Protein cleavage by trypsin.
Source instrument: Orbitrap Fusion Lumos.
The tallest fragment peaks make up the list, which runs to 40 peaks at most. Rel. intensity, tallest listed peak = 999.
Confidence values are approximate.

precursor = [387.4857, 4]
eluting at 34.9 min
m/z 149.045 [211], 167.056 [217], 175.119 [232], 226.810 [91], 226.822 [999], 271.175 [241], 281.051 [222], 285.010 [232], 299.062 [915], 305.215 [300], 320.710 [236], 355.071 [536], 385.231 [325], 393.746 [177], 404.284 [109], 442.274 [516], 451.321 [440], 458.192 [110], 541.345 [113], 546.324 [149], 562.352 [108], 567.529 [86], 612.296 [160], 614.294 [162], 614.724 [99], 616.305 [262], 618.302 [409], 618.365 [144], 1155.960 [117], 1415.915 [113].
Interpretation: (+304.21)-HVVEQAQK(+304.21) (high, 99%)
Monoisotopic mass: 1545.9124 Da
Mass error: +0.8 ppm
Explained intensity: 28%
Bond coverage: 5 of 7
Stretches of unproven order: Q5-Q7
Peak assignments: 451.321 -> y1 +K(+304.21) | 442.274 -> b1 +(+304.21)-H | 541.345 -> b2 +V | 271.175 -> b2(2+) | 320.710 -> b3(2+) +V | 385.231 -> b4(2+) +E | 562.352 -> y2-NH3 | 305.215 -> cleaved tag